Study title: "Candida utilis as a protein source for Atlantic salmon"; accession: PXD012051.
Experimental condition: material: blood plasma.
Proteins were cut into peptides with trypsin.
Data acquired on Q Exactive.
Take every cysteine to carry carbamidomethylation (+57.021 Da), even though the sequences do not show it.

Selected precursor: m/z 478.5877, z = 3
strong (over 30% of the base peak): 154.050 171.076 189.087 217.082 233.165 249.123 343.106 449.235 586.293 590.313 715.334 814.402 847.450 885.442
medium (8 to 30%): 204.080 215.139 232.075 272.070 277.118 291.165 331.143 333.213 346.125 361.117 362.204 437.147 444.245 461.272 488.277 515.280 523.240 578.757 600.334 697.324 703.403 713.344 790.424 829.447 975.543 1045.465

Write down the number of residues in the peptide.
A total of 13 residues.

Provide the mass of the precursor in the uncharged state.
Mass (neutral) 1432.741 Da, computed as (m/z − 1.00728) × 3.

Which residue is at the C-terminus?
K = lysine.

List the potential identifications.
#1 SEELKGSLEQSVK (prob. 0.99)

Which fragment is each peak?
189.09 a2, 217.08 b2, 333.21 y3, 346.13 b3, 444.25 y4-NH3, 461.27 y4, 488.28 y9^2+, 590.31 y5, 600.33 y11-H2O^2+, 703.40 y6, 713.34 b7-H2O, 790.42 y7, 829.45 y8-H2O, 847.45 y8, 975.54 y9
Probable second peptide in the scan: IFECAVEHSAGSK (3+, m/z 478.90): 291.17 y3, 362.20 y4, 449.24 y5, 586.29 y6, 715.33 y7, 814.40 y8, 885.44 y9, 1045.47 y10